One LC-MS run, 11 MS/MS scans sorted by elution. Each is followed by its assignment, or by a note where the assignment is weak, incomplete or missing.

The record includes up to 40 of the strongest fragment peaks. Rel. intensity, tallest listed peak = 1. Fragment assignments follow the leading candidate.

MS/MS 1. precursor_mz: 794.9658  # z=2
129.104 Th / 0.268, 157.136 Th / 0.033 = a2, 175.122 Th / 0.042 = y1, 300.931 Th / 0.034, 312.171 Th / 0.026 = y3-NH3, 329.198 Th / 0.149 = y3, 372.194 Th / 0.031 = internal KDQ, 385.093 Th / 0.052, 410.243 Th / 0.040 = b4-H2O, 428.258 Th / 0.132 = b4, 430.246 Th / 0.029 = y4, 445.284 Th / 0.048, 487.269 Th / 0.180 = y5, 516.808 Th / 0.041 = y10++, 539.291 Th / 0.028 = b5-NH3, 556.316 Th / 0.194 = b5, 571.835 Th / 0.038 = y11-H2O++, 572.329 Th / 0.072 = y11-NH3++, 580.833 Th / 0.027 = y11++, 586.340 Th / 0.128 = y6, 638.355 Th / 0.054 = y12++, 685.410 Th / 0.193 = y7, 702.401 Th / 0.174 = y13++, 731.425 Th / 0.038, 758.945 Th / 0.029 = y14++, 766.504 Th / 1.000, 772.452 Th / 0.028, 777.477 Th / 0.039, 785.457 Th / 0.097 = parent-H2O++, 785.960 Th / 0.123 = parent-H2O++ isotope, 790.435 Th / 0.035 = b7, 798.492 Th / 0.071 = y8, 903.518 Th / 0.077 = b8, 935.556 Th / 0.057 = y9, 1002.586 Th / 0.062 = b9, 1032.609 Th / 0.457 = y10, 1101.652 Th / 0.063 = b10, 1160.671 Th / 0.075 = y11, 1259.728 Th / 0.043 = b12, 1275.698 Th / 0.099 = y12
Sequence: ALKDQPHIVVGTPGR picked at isotope +1 [confident, 99%]
Theoretical neutral mass: 1586.8893 Da

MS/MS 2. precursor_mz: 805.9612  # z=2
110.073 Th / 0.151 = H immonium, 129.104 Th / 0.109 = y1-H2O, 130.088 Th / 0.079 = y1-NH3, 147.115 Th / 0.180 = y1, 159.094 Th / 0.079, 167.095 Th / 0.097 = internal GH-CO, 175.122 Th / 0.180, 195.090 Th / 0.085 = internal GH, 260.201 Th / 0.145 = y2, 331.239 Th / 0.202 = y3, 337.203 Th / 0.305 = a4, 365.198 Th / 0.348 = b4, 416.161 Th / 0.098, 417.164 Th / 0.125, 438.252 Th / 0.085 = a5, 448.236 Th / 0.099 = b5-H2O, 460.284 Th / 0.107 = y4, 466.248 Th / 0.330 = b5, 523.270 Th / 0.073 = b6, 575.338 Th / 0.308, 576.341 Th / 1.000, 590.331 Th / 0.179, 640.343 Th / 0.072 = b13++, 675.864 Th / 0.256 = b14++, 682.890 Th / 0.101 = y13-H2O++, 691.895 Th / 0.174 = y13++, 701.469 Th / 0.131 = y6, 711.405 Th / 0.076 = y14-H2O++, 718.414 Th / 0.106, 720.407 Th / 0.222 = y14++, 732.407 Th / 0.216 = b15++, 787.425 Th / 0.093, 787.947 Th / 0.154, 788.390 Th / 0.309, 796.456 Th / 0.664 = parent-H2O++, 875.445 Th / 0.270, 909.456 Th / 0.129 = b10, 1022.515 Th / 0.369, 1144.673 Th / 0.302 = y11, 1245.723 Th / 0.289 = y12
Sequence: GLGHTGGTIDKLEAIK picked at isotope +1 [confident, 99%]
Theoretical neutral mass: 1608.8835 Da

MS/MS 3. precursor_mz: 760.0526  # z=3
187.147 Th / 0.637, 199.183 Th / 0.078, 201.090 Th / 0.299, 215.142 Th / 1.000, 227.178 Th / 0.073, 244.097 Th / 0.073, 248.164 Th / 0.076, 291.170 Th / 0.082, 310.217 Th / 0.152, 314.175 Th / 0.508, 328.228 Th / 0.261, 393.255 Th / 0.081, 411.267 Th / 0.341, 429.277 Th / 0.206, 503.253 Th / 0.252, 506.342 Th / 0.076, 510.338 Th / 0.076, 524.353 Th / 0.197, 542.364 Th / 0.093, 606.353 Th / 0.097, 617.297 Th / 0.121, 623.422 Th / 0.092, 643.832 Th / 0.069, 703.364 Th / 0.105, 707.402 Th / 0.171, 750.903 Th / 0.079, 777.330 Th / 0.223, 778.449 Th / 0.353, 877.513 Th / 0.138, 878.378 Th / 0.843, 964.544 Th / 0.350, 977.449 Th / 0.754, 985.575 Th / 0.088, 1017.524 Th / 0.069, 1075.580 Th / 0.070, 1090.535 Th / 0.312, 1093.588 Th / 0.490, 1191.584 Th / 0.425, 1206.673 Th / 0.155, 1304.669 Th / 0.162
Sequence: unassigned

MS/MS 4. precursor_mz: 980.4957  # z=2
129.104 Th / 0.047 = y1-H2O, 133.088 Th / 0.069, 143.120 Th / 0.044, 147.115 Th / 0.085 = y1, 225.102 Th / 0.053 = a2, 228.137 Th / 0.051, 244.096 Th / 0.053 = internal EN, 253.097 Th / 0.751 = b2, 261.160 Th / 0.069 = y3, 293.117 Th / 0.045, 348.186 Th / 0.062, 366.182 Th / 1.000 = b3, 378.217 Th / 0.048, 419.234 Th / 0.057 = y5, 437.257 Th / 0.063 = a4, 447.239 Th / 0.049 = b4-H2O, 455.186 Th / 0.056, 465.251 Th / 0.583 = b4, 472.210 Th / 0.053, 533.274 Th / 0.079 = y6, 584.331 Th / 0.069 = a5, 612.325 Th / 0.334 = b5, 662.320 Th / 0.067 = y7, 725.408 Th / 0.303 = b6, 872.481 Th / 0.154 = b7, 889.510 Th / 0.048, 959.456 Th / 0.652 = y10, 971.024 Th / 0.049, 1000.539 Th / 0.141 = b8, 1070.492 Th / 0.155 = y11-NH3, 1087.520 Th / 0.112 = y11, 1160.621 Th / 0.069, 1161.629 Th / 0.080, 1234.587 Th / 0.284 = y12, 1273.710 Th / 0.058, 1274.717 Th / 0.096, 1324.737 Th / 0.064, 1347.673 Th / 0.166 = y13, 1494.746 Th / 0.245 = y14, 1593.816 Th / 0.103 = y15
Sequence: DHLVFLFQPAEENASGGK picked at isotope +1 [confident, 99%]
Theoretical neutral mass: 1957.9534 Da

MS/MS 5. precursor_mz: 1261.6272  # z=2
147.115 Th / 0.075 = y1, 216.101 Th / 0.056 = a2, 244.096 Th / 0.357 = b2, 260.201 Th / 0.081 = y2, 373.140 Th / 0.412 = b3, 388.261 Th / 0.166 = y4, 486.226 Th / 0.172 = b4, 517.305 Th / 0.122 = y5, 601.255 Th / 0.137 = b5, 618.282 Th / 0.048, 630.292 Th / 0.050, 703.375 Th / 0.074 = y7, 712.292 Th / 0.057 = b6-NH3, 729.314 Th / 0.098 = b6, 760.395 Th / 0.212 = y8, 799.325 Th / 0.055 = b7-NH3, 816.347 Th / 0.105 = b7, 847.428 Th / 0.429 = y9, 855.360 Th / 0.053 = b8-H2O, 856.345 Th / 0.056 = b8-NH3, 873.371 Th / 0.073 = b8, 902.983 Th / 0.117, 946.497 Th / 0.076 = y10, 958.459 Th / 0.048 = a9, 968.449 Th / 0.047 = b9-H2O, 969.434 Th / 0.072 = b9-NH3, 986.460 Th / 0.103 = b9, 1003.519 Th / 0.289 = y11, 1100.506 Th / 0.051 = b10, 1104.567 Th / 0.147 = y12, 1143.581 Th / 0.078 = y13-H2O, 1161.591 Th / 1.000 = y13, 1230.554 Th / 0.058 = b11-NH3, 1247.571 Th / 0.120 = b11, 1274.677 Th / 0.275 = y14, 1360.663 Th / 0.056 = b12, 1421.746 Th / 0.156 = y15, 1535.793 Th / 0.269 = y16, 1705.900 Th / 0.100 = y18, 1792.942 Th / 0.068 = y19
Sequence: NEELDQSGINFIGTGVSGGEEGALK picked at isotope +1 [confident, 99%]
Theoretical neutral mass: 2520.1980 Da

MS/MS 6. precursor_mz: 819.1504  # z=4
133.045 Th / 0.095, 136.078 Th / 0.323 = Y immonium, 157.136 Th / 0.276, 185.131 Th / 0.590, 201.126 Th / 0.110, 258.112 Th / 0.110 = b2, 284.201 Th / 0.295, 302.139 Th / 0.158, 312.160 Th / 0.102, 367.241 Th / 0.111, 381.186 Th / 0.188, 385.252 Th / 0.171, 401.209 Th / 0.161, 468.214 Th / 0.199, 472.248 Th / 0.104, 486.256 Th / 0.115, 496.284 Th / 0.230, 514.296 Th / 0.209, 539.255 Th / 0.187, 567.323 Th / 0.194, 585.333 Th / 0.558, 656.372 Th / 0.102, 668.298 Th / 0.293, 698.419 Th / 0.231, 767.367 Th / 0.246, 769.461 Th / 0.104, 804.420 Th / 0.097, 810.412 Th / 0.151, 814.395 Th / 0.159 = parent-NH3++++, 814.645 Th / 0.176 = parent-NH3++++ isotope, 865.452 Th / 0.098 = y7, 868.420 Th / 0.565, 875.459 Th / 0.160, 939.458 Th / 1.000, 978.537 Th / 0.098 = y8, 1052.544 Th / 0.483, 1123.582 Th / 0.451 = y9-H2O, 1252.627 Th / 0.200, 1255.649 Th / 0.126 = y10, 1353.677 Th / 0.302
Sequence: QEVYSNEHTGDALLDAC(cam)INYIQFADKEK picked at isotope +2 [possible, 50%]; else none of these [possible, 50%]

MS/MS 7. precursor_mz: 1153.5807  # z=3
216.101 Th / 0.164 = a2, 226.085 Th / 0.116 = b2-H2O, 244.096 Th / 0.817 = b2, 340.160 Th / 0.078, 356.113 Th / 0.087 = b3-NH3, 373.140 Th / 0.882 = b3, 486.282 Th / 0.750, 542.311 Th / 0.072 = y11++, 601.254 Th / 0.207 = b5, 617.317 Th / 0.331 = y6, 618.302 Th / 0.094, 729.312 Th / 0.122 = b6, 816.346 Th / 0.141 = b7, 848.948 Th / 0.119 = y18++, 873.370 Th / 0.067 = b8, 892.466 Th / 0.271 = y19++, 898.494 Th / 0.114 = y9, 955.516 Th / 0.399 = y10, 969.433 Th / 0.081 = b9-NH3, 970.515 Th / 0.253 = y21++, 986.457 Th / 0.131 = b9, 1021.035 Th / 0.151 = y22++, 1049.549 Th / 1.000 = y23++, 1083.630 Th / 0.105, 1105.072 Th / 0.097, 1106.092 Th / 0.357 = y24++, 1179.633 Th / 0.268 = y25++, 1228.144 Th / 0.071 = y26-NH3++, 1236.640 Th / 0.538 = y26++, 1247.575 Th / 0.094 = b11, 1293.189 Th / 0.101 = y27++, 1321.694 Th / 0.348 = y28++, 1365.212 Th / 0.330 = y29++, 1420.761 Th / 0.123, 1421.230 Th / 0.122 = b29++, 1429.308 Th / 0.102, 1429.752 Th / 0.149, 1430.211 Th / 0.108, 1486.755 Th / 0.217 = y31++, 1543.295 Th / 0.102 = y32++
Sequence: NEELDQSGINFIGTGVSGGEEGALKGPAIMPGGQK picked at isotope +1 [confident, 99%]
Theoretical neutral mass: 3456.6831 Da

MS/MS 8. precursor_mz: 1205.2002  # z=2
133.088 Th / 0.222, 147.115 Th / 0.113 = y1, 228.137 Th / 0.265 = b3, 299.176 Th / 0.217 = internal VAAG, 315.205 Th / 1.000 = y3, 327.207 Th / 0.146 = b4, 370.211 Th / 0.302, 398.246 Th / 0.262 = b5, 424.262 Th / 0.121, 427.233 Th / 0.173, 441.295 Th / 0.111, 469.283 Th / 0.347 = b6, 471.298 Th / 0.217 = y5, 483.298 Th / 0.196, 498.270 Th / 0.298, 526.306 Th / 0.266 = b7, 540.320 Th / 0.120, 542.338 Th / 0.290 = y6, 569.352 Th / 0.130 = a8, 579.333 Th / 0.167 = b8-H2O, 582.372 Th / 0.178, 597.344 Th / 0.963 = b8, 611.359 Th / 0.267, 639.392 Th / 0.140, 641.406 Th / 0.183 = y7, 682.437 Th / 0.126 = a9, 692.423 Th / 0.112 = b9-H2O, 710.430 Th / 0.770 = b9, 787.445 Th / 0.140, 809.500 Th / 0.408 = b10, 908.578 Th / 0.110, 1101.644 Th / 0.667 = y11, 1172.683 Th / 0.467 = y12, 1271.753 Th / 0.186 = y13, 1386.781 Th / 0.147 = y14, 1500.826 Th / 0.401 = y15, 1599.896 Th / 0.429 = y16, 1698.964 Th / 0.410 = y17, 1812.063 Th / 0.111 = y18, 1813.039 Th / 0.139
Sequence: GAVVAAGAIVVNDVAPYTVVAGVPAK picked at isotope +1 [confident, 99%]
Theoretical neutral mass: 2407.3475 Da

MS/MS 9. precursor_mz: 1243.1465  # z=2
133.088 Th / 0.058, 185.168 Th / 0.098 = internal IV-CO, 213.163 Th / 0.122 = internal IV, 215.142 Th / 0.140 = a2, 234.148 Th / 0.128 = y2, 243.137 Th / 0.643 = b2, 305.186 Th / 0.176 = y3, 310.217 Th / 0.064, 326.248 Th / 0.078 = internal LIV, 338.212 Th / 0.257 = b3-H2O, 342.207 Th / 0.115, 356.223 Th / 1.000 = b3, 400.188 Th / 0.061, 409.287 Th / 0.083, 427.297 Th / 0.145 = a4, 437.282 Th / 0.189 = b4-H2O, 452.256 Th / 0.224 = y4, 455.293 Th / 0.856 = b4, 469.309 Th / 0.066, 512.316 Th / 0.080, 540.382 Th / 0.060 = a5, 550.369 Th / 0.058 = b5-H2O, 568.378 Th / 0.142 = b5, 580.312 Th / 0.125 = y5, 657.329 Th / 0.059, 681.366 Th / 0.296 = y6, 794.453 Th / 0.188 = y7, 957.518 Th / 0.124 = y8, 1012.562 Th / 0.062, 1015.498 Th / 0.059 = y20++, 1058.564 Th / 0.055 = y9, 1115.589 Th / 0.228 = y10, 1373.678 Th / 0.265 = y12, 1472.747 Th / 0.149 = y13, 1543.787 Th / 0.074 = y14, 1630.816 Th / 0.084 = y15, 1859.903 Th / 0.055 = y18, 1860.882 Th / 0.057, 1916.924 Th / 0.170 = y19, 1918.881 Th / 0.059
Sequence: ELIVIGGGDSAVEEGTYLTQFASK picked at isotope +1 [confident, 99%]
Theoretical neutral mass: 2483.2431 Da

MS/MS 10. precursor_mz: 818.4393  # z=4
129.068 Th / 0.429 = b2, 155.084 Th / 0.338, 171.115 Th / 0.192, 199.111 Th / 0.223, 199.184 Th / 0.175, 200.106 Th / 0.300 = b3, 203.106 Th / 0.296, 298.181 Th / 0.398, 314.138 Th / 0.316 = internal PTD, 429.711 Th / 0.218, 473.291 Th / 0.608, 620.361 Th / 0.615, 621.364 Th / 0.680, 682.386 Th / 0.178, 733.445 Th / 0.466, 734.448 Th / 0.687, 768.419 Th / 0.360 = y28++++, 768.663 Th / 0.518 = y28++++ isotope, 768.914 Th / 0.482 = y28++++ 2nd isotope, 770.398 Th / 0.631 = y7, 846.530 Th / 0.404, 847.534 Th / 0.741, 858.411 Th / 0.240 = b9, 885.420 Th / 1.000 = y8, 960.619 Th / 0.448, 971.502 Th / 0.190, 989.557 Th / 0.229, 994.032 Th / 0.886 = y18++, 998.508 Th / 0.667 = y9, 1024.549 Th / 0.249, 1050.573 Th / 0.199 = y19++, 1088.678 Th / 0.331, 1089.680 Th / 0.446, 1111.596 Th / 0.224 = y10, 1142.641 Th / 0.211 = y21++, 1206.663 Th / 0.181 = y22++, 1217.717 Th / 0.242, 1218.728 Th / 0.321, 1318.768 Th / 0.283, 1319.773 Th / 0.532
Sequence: AGAPTDMTIQALLPHLDKGDILIDGGNTFFK picked at isotope +1 [probable, 90%]
Theoretical neutral mass: 3268.6802 Da

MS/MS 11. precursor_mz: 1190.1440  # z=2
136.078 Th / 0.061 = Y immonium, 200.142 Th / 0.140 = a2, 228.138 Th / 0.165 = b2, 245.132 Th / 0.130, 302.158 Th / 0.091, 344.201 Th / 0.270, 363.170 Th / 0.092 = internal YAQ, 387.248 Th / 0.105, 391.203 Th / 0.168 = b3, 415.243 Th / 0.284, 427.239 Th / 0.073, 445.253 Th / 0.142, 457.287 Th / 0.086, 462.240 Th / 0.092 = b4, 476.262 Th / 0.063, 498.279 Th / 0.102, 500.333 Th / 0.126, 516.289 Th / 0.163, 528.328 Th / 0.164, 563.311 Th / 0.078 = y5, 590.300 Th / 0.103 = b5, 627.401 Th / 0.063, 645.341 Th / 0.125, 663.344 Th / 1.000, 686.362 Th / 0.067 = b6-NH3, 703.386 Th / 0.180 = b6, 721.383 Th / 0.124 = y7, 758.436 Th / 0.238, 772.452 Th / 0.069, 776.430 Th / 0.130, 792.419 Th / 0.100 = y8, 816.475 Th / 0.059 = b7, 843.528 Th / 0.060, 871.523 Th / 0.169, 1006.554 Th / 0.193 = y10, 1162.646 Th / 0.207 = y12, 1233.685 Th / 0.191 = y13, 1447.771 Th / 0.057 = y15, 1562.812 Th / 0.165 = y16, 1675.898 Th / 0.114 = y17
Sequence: NIYAQLIDDVAGVTLASASTLDK picked at isotope +1 [confident, 99%]
Theoretical neutral mass: 2377.2377 Da

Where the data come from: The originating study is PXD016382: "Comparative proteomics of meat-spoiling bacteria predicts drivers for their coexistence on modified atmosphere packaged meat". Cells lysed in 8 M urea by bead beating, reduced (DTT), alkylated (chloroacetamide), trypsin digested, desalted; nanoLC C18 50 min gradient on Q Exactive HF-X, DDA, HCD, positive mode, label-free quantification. Sample details: material: bacterial cells; medium: meat simulation medium; time: exponential growth phase. Protease for the digest: trypsin. How were the spectra acquired? On Q Exactive HF-X, using HCD.